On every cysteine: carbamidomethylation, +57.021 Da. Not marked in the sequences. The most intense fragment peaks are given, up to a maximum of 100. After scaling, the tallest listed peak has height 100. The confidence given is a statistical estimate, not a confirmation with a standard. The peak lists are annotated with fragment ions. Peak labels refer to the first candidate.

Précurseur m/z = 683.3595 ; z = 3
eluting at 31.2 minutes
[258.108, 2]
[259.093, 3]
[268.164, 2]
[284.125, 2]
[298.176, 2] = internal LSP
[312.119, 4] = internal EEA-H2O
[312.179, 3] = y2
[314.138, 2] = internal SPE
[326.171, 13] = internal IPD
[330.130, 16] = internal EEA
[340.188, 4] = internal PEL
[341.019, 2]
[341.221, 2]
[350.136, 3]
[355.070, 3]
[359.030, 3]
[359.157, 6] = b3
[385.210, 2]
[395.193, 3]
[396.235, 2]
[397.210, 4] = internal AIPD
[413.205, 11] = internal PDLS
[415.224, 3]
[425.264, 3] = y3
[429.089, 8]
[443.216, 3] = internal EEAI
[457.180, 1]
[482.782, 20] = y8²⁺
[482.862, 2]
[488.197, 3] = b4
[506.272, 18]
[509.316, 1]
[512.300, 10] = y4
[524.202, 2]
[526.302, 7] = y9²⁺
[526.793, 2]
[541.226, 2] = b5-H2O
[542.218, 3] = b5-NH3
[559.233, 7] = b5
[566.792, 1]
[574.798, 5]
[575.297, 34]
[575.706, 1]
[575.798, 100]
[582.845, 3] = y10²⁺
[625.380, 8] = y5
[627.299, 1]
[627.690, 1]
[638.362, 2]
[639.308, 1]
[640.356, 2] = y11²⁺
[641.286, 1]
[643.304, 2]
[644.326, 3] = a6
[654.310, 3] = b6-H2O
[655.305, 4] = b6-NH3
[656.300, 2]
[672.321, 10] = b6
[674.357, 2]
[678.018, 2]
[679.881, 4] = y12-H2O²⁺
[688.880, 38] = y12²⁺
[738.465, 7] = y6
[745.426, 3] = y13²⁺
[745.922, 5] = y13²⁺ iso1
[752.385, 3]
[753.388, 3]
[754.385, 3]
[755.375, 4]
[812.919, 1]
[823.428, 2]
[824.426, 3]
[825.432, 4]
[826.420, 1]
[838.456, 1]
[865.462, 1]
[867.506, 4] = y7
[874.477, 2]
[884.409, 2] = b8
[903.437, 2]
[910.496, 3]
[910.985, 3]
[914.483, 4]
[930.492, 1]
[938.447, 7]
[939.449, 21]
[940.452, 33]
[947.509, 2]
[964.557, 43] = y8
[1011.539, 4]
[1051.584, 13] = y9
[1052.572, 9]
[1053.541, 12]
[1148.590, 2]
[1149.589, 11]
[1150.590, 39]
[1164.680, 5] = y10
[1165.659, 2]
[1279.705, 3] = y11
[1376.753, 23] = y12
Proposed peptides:
#1 TQEEAIPDLSPELLSLHR, 0.99
Modifications: none
Calculated monoisotopic mass: 2047.0586 Da
Share of listed intensity explained: 43%
Backbone bonds with an ion: 14 of 17
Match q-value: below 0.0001
Protein's organism: Myxococcus xanthus
Observed mass: 2047.057 Da

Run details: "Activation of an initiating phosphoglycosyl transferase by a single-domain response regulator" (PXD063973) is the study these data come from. Derived from Myxococcus xanthus DK 1622. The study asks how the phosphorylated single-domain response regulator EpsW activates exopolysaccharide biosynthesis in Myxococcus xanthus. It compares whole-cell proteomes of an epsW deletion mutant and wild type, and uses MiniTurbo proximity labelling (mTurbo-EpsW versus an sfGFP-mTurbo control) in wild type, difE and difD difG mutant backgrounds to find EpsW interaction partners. The sample: strain: DK1622 background; material: cells. The peptides result from digestion with trypsin. Spectra were recorded on Orbitrap Exploris 480 using HCD fragmentation.